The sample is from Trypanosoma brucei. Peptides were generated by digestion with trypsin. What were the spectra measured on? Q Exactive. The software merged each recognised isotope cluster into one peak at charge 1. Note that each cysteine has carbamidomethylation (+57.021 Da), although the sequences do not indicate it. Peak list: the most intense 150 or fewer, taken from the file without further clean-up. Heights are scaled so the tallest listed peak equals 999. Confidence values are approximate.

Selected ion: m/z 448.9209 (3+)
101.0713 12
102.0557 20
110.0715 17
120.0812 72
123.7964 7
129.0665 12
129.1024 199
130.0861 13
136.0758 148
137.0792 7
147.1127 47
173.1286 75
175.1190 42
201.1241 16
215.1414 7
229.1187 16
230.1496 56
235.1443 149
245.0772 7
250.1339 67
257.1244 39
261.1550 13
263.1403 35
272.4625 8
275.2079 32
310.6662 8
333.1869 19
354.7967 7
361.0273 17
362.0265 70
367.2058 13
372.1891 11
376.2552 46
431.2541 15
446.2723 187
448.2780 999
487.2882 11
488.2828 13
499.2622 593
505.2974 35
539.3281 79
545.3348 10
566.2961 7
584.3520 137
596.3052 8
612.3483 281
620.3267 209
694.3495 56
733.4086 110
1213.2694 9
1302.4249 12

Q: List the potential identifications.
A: LRNDILDETKK
Chance of being right: 99%

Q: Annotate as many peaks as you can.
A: b4 499.2622, b5 612.3483, y5 620.3267, y1-H2O 129.1024, a5 584.3520, y6 733.4086, b4 2+ 250.1339, int(TK) 230.1496, y1 147.1127, y3 376.2552, y4 505.2974, y2 275.2079, imm. E 102.0557, int(DI-CO) 201.1241, int(DI) 229.1187, y1-NH3 130.0861, y6 2+ 367.2058, y4-H2O 487.2882, y5 2+ 310.6662, int(DE) 245.0772

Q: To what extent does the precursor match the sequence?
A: The deviation from the calculated m/z of 448.9209 is 0.0 ppm.

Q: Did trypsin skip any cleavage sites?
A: Missed cleavages: 2; C-terminal to R2 and K10.